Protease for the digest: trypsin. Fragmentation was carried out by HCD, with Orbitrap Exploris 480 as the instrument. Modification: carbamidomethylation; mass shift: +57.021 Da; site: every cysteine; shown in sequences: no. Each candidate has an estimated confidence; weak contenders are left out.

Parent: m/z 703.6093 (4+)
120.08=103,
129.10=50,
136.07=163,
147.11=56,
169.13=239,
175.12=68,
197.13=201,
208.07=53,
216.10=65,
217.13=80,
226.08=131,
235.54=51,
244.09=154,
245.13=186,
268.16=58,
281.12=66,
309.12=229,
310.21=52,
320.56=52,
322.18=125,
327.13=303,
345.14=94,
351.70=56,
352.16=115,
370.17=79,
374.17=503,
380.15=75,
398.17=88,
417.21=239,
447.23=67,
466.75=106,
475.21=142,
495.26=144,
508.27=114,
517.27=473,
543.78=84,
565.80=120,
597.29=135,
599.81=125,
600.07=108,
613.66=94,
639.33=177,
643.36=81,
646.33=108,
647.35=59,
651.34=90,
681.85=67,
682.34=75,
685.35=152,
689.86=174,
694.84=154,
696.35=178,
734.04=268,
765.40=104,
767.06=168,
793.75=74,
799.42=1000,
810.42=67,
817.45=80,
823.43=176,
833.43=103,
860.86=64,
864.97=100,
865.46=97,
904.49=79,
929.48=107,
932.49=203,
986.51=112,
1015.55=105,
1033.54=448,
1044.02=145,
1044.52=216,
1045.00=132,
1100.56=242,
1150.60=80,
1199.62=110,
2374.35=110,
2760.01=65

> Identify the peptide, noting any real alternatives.
ENTAPVIDDQKAEVISLTEDSRPQR
Probability: 99%

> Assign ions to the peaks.
175.12 -> y1, 216.10 -> a2, 226.08 -> b2-H2O, 244.09 -> b2, 322.18 -> y5 2+, 327.13 -> b3-H2O, 345.14 -> b3, 398.17 -> b4-H2O, 597.29 -> b11-H2O 2+, 643.36 -> y5, 651.34 -> y11 2+, 696.35 -> y18 3+, 734.04 -> y19 3+, 765.40 -> y13 2+, 767.06 -> y20 3+, 799.42 -> y21 3+, 864.97 -> y15 2+, 986.51 -> y17 2+, 1044.02 -> y18 2+, 1044.52 -> y18 2+ iso1, 1100.56 -> y19 2+